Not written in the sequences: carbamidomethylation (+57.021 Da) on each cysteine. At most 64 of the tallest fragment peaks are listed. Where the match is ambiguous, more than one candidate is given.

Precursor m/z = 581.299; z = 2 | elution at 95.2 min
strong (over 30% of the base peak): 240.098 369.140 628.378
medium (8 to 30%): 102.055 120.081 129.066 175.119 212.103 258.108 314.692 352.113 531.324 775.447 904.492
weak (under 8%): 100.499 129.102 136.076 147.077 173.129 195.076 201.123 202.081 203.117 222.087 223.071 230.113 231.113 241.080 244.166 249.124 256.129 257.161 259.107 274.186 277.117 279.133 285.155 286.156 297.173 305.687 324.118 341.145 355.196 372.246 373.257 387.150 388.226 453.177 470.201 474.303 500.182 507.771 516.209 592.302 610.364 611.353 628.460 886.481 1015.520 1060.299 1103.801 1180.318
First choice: EQEFPGTVVR (confidence 99%)
Formula: C51H80N14O17
Calculated mass: 1160.5826 Da
Matched intensity: 79%
Bonds covered: 8 of 9
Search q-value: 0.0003
From protein: 23 kDa subunit of oxygen evolving system of photosystem II (LOC112284805, A9SG93)
Residues: 122-131
Taxon: Physcomitrium patens
Measured neutral mass: 1160.583 Da
Assigned peaks:
628.38 y6
240.10 b2-H2O
369.14 b3-H2O
904.49 y8
775.45 y7
314.69 y6²⁺
120.08 immonium F
102.06 a1
531.32 y5
258.11 b2
175.12 y1
241.08 b2-NH3
387.15 b3
249.12 int(EF-CO)
611.35 y6-NH3
886.48 y8-H2O
274.19 y2
474.30 y4
305.69 y6-H2O²⁺
373.26 y3
277.12 int(EF)
230.11 a2
256.13 int(PGT)
610.36 y6-H2O
388.23 y7²⁺
355.20 int(PGTV)
1015.52 y9-NH3
173.13 int(TV-CO)
507.77 y9-H2O²⁺
259.11 int(EF-H2O)
516.21 b4-H2O
201.12 int(TV)
257.16 y2-NH3

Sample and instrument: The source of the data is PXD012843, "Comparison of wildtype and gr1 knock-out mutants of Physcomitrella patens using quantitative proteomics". Taxonomy: Physcomitrium patens. Sample details: material: protonema; treatment: high light; time: 1 h; mixed genotypes: wild type background (plastid roGFP2 sensor line) and gr1 knockout. The sample was digested using trypsin. Run on Q Exactive, fragmented with HCD.